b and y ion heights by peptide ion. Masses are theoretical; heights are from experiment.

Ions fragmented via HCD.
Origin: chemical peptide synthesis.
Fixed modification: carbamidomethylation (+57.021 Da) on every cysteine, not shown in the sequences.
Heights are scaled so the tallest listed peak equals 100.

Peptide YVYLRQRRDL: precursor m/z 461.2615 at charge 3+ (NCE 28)
132.10,9% <y1>|263.14,23% <b2>|344.20,4% <y5++>|348.20,2% <b5++>|403.23,4% <y3>|412.23,9% <b6++>|
422.25,3% <y6++>|426.20,4% <b3>|478.79,8% <y7++>|490.28,3% <b7++>|560.32,100% <y8++>|568.33,3% <b8++>|
609.86,54% <y9++>

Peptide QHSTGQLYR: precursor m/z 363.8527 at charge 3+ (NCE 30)
175.12,57% <y1>|226.14,5% <y3++>|256.12,1% <b5++>|266.12,11% <b2>|338.18,100% <y2>|353.16,2% <b3>|
451.27,81% <y3>|454.20,1% <b4>|511.23,22% <b5>|579.32,8% <y4>|636.35,2% <y5>|639.28,7% <b6>

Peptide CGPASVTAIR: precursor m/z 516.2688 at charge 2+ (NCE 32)
175.12,13% <y1>|218.06,30% <b2>|288.20,4% <y2>|315.11,26% <b3>|359.24,10% <y3>|386.15,5% <b4>|
407.74,65% <y8++>|436.25,3% <y9++>|460.29,40% <y4>|473.18,1% <b5>|559.36,35% <y5>|646.39,100% <y6>|
717.43,54% <y7>|814.48,89% <y8>|871.50,25% <y9>